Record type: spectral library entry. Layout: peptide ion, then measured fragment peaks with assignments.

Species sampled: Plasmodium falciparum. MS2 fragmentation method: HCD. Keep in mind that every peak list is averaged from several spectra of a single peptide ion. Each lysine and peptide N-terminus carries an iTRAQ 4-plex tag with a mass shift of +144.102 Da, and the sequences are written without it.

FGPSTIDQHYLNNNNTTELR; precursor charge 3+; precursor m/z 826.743
110.07 100 immonium H
127.09 6
129.10 13
133.06 7
136.08 44 immonium Y
145.11 26 intact tag
158.09 5 y1-NH3
175.12 22 y1
184.07 9
185.09 5 internal PS
198.09 5 internal NT-H2O
200.14 7 internal LN-CO
201.12 5 internal ID-CO
202.08 8
212.07 12
212.10 7
213.09 4
215.14 4 internal TI
216.10 9 internal NT
221.10 10
226.08 6
228.13 7 internal LN
228.18 5
229.09 19 internal NN
229.12 5 internal ID
230.08 10
244.09 8 internal DQ
249.10 13
249.16 5
259.15 7
264.18 5 a1
273.14 6 internal HY-CO
288.20 21 y2
291.22 39
292.18 8 b1
301.13 6 internal HY
325.15 4
326.11 4
388.27 10
405.26 8
420.26 4
519.30 4
533.29 6 b4
550.29 10
564.29 16 b9^2
602.31 5
616.32 12 b5-H2O
619.34 4 y5
634.33 13 b5
645.82 5 b10^2
729.41 4 b6-H2O
733.39 6 y6
747.42 8 b6
847.43 7 y7
862.45 29 b7
879.47 5
961.47 11 y8
962.49 6 y8 isotope
990.50 28 b8
1058.49 6 y9-NH3
1075.51 20 y9
1171.57 5 y10-NH3
1188.60 25 y10
1351.66 16 y11
Assignment confidence: high, 99%

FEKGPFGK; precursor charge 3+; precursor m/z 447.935
110.07 9
136.08 4
145.11 13 intact tag
163.12 3
164.12 7
166.06 4
175.12 4
176.12 3
183.15 3
209.14 3
220.11 3
228.18 3
235.12 7
237.13 10
246.19 4
291.22 56 y1
326.98 3
330.19 5
341.02 4
343.02 19
347.21 4 b3^2
348.24 24 y2
361.03 6
367.25 13
375.72 6 b4^2
388.27 7
392.26 5
402.25 7
404.30 46
406.23 3
412.29 8
421.22 3 b2
425.28 4
428.28 9
430.24 3
443.25 5
461.29 23 y6^2
483.79 8
487.26 5
489.28 3
495.30 14 y3
506.31 4
512.30 4
516.81 12 y7-H2O^2
517.38 17
525.81 15 y7^2
527.34 4
531.31 3
535.30 7
543.33 4
549.32 5
590.34 4
592.36 16 y4
598.35 11
598.85 13
599.35 94
600.83 7
614.44 100
634.35 5
649.38 25 y5
659.36 3
749.43 3
777.48 6
1053.58 5
Assignment confidence: high, 99%

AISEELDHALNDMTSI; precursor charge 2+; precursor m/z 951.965
110.07 18 immonium H
136.08 8
145.11 9 intact tag
171.08 6
188.15 6 a1
190.06 5
209.10 6 internal HA
216.15 15 b1
225.10 5 internal DH-CO
230.08 5 internal ND
253.09 7 internal DH
291.21 14
304.18 5
329.23 9 b2
388.27 5 a3
398.25 16 b3-H2O
416.26 6 b3
497.26 6
506.26 26
511.26 10 b8-H2O^2
517.31 5 a4
519.26 5
520.26 86 b8^2
527.30 10 b4-H2O
541.78 13
545.31 27 b4
546.78 10 b9-H2O^2
551.26 12
554.78 5
555.28 5
555.78 79 b9^2
598.33 7
612.32 30 b10^2
614.36 5
621.35 5
646.35 6 a5
646.83 5
666.28 6
668.85 5
669.35 23 b11^2
674.35 55 b5
717.85 10 b12-H2O^2
718.35 17 b12-NH3^2
726.36 10
726.86 100 b12^2
782.33 5
787.43 20 b6
792.38 8 b13^2
804.46 5
820.89 6
825.38 6
833.90 16 b14-H2O^2
834.40 18 b14-H2O^2 isotope
842.90 7 b14^2
868.41 7
877.41 5 b15-H2O^2
895.42 8
900.46 5
901.46 5
902.46 81 b7
943.46 5 p-NH3^2
1011.52 5
1040.52 7
1110.56 6 b9
Assignment confidence: high, 99%